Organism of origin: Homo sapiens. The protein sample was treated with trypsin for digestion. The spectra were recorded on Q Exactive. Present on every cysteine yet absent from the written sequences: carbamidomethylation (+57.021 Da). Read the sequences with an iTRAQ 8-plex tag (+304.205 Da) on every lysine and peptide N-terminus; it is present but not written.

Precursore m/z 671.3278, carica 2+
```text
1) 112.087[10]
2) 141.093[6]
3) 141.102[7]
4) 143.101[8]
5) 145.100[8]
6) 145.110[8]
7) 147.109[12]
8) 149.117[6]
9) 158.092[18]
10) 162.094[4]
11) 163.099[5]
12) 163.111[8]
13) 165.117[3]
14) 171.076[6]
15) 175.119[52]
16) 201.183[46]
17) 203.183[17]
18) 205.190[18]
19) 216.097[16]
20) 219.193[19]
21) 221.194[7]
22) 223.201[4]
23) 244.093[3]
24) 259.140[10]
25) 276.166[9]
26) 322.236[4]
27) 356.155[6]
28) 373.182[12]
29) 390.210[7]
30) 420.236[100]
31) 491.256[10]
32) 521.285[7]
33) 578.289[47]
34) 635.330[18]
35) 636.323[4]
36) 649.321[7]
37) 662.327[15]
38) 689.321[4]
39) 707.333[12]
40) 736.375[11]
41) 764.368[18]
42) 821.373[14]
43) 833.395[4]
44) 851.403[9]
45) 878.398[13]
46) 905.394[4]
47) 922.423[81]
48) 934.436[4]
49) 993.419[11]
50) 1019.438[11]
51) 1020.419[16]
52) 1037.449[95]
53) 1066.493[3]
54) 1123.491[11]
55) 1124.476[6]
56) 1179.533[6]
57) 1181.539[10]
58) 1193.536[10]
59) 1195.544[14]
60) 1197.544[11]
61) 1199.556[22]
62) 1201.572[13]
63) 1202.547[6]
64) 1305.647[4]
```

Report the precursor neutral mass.
That works out to 1340.641 Da: (m/z − 1.00728) × 2.

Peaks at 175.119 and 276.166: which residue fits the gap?
The gap comes to 101.047. The residue that fits is threonine (T), residue mass 101.048.

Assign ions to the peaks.
175.119: y1 +R, 276.166: y2 +T, 390.210: y3 +N, 491.256: y4 +T, 578.289: y5 +S, 707.333: y6 +E, 821.373: y7 +N, 922.423: y8 +T, 420.236: b1 +D, 521.285: b2 +T, 635.330: b3 +N, 764.368: b4 +E, 851.403: b5 +S, 1066.493: b7 +TN, 158.092: y1-NH3, 259.140: y2-NH3, 373.182: y3-NH3, 689.321: y6-H2O, 905.394: y8-NH3, 833.395: b5-H2O, 934.436: b6-H2O, 736.375: a4, 662.327: prec-H2O^2, 216.097: internal TN, 244.093: internal NE, 112.087: imm. R-NH3

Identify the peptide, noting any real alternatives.
  DTNESTNTR [99%]

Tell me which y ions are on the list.
y1, y2, y3, y4, y5, y6, y7 and y8.